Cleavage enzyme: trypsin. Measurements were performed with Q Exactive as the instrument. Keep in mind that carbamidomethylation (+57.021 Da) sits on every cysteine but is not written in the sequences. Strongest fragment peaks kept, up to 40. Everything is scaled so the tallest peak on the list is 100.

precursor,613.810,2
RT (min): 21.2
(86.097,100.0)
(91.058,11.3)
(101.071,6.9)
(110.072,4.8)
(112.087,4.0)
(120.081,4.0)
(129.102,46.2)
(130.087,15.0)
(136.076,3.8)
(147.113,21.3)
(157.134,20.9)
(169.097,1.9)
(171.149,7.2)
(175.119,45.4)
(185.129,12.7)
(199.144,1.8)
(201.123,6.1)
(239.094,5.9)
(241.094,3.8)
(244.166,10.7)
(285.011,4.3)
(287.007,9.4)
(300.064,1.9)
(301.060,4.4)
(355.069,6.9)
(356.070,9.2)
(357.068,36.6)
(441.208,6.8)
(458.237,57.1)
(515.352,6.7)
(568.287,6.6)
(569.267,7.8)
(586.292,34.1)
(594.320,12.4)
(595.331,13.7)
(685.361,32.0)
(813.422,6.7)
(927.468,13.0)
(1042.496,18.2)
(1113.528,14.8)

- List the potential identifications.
  IADNQVQPGER - 0.99

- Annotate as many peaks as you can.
  86.097 imm(L/I), 101.071 imm(Q), 112.087 imm(R-17), 157.134 a2, 175.119 y1, 185.129 b2, 441.208 y4-17, 458.237 y4, 568.287 y5-18, 569.267 y5-17, 586.292 y5, 685.361 y6, 813.422 y7, 927.468 y8, 1042.496 y9, 1113.528 y10

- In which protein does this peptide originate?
  Ribonuclease II-like protein (LMXM_28_0450, E9AZK5), residues 178 to 188.

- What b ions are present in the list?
  b2.

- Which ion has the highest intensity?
  m/z 86.097 is due to imm(L/I), that is, the immonium ion of leucine or isoleucine.

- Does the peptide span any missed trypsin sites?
  None were missed.